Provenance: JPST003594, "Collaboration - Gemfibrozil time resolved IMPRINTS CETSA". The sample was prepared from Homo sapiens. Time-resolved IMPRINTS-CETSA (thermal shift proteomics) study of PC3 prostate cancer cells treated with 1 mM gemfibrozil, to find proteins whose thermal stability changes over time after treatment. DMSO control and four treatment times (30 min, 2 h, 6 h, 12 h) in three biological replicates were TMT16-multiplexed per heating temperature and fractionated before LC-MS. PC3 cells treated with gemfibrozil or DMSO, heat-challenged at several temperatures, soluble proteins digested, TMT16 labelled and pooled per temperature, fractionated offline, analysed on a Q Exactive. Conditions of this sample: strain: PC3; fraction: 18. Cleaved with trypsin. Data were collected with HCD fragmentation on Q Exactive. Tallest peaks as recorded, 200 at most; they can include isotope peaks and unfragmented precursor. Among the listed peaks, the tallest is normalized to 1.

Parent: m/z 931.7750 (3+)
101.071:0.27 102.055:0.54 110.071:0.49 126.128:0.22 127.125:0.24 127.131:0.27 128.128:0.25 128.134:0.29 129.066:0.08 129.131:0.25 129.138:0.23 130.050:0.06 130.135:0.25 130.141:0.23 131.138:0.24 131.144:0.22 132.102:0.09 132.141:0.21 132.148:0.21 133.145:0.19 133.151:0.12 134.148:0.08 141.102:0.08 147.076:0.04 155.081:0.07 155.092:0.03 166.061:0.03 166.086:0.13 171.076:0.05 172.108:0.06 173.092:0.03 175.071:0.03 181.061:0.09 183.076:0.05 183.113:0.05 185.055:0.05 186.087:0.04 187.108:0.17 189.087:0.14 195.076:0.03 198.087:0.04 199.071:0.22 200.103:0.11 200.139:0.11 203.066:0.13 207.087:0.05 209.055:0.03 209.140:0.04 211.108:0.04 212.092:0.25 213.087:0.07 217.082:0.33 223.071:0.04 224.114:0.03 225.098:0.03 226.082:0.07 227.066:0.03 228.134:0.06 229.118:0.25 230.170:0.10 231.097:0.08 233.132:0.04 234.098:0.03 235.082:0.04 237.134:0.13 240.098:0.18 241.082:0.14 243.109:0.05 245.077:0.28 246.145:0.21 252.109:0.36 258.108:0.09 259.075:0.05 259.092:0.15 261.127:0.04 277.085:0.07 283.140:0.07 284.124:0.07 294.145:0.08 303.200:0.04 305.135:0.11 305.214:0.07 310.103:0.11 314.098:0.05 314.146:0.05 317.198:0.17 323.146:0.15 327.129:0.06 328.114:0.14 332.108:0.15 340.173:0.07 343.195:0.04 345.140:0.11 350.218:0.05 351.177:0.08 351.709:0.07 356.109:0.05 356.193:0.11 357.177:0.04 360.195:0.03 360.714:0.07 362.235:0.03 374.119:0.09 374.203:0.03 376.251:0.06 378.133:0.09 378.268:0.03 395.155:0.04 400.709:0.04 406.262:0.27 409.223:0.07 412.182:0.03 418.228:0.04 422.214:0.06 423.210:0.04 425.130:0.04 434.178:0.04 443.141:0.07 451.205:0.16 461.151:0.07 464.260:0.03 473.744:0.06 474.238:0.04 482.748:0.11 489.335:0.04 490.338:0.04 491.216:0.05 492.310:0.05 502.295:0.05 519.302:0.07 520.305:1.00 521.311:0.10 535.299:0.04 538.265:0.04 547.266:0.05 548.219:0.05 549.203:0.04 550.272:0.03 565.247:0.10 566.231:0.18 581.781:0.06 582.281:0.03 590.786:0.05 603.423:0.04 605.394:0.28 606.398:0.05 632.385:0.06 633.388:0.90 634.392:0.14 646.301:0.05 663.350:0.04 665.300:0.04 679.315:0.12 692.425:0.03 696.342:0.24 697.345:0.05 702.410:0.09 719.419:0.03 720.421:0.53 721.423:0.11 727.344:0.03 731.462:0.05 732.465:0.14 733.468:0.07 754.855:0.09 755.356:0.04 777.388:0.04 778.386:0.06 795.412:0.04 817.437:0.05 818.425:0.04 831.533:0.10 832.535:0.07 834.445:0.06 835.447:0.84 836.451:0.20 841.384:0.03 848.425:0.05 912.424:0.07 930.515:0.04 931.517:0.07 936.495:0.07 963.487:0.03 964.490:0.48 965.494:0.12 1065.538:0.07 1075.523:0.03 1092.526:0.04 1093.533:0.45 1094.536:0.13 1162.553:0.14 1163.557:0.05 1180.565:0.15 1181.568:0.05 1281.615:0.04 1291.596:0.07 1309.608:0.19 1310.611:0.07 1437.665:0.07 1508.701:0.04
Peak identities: y2 +NL at 246.145, y3 +Q at 374.203, y6 +HNA at 696.342, y7 +V at 795.412, b1 +[+304.2071]-T at 406.262, b2 +N at 520.305, b3 +I at 633.388, b4 +S at 720.421, b5 +D at 835.447, b6 +E at 964.490, b7 +E at 1093.533, b8 +S at 1180.565, b9 +E at 1309.608, b10 +Q at 1437.665, b11 +A at 1508.701, y2-H2O at 228.134, y2-NH3 at 229.118, y3-H2O at 356.193, y3-NH3 at 357.177, y6-NH3 at 679.315, y7-NH3 at 778.386, b2-H2O at 502.295, b4-H2O at 702.410, b5-H2O at 817.437, b5-NH3 at 818.425, b7-H2O at 1075.523, b8-H2O at 1162.553, b9-H2O at 1291.596, a1 at 378.268, a2 at 492.310, a3 at 605.394, a4 at 692.425, a6 at 936.495, a7 at 1065.538, a9 at 1281.615, internal AT-H2O at 155.081, internal QA-CO at 172.108, internal AT at 173.092, internal SD-CO at 175.071, internal SD-H2O at 185.055, internal NA at 186.087, internal ES-CO at 189.087, internal ES-H2O at 199.071, internal QA at 200.103, internal SD at 203.066, internal VH-CO at 209.140, internal TE-H2O at 213.087, internal ES at 217.082, internal HN-CO at 224.114, internal DE-H2O at 227.066, internal TE at 231.097, internal M[+15.9949]L-CO at 233.132, internal VH at 237.134, internal EQ-H2O at 240.098, internal EE-H2O at 241.082, internal QN at 243.109, internal DE at 245.077, internal HN at 252.109, internal EQ at 258.108, internal EM[+15.9949]-H2O at 259.075, internal EE at 259.092, internal M[+15.9949]L at 261.127, internal EM[+15.9949] at 277.085, internal SDE-H2O at 314.098, internal NAQ at 314.146, internal HNA at 323.146, internal SEQ-H2O at 327.129, internal SDE at 332.108, internal SEQ at 345.140, internal LVH at 350.218, internal VHN at 351.177, internal DEE-H2O at 356.109, internal M[+15.9949]LV at 360.195, internal DEE at 374.119, internal TEM[+15.9949] at 378.133, internal VHNA at 422.214, internal HNAQ at 451.205, internal SDEE at 461.151, internal LVHN at 464.260, internal TEM[+15.9949]L at 491.216, imm. Q at 101.071, imm. E at 102.055, imm. H at 110.071, whole tag at 305.214, reporter at 126.128, reporter at 127.125, reporter at 127.131, reporter at 128.128, reporter at 128.134, reporter at 129.131, reporter at 129.138, reporter at 130.135, reporter at 130.141, reporter at 131.138, reporter at 131.144, reporter at 132.141, reporter at 132.148, reporter at 133.145, reporter at 133.151, reporter at 134.148, b2+i at 521.311, a3+i at 606.398, b3+i at 634.392, y6+i at 697.345, b4+i at 721.423, b5+i at 836.451, b6+i at 965.494, b7+i at 1094.536, b8-H2O+i at 1163.557, b8+i at 1181.568, b9+i at 1310.611
Best candidate: [+304.2071]-TNISDEESEQATEM[+15.9949]LVHNAQNL (prob. 99%)
Formula: C108[13C]7H186N30[15N]2O46S
Error: -2.3 ppm
Matched intensity: 75%
Cleavages seen: 15 of 21
Protein match: Vinculin (VCL, P18206)
Residues: 1077-1098
Species: Homo sapiens
Cleavage: one end was not made by the enzyme
Residues the ladder does not order: T12-L15, H17-A19, N21-L22